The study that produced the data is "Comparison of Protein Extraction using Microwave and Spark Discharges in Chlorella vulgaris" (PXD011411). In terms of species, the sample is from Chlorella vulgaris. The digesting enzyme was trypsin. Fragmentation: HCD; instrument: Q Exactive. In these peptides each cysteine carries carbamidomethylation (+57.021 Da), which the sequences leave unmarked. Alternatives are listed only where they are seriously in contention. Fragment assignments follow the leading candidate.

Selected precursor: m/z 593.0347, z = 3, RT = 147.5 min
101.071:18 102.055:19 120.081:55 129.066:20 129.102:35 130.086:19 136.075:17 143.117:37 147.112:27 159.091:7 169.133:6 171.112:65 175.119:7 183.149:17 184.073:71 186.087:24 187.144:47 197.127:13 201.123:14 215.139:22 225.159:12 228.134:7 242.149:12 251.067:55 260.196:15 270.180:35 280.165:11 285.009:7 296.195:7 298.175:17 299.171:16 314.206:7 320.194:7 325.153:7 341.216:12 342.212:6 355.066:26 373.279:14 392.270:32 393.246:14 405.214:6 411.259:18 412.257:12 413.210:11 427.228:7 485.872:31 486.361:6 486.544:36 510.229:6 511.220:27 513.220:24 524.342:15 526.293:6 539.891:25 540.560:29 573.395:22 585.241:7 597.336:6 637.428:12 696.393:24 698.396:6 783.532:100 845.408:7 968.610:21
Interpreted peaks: [(783.532, "y7"), (171.112, "b2"), (187.144, "y3++"), (143.117, "a2"), (270.180, "b3"), (129.102, "y1-H2O"), (392.270, "y7++"), (147.112, "y1"), (186.087, "int(AGG)"), (573.395, "y5"), (968.610, "y9"), (130.086, "y1-NH3"), (101.071, "immonium Q"), (411.259, "int(PLSL)"), (298.175, "int(PLS)"), (299.171, "int(IGQ)"), (524.342, "int(PLSLL)"), (260.196, "y2"), (373.279, "y3"), (637.428, "int(PLSLLL)"), (341.216, "int(AVLG)"), (242.149, "int(LGA)"), (280.165, "int(PLS-H2O)"), (296.195, "int(LSL-H2O)"), (314.206, "int(LSL)"), (228.134, "int(GGI)"), (486.361, "y4")]
Proposed peptides:
1. VAVLGAAGGIGQPLSLLLK 0.99
Modifications: none | Calculated mass: 1776.0873 Da | Share of listed intensity explained: 49% | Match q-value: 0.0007 | Observed mass: 1776.082 Da | Order not shown by the fragments: V1-A2, L4-I10, G11-Q12, P13-L14